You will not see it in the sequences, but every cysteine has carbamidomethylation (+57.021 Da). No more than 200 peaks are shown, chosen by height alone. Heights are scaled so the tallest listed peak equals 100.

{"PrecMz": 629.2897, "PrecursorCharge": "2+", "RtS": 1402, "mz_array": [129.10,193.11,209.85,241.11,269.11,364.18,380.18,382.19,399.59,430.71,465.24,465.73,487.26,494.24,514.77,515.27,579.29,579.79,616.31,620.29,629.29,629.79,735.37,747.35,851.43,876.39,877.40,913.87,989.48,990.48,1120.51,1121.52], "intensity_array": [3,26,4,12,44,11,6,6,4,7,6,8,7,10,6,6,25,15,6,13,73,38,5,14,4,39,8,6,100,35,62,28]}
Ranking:
* HMLEMEASGPR (prob. 99%)
Theoretical neutral mass: 1256.5642 Da
Cleavages seen: 6 of 10
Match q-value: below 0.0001
Protein's organism: Ferrimicrobium acidiphilum
Measured neutral mass: 1256.565 Da
Residues the ladder does not order: A7-R11
Fragment annotation: [(241.11, "a2"), (269.11, "b2"), (364.18, "b3-H2O"), (382.19, "b3"), (487.26, "y5"), (616.31, "y6"), (620.29, "prec-H2O²⁺"), (629.29, "prec²⁺"), (629.79, "prec²⁺+i"), (747.35, "y7"), (876.39, "y8"), (877.40, "y8+i"), (989.48, "y9"), (990.48, "y9+i"), (1120.51, "y10"), (1121.52, "y10+i")]

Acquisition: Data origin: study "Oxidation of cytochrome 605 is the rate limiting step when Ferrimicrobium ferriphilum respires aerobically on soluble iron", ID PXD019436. The material is from Ferrimicrobium acidiphilum DSM 19497. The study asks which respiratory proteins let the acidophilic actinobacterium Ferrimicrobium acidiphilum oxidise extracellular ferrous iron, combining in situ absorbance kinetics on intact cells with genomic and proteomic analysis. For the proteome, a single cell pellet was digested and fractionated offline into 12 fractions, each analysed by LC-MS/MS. Recorded for this sample: strain: DSM 19497; material: cells. The proteins underwent trypsin digestion. Instrument and fragmentation method: Orbitrap Fusion, HCD.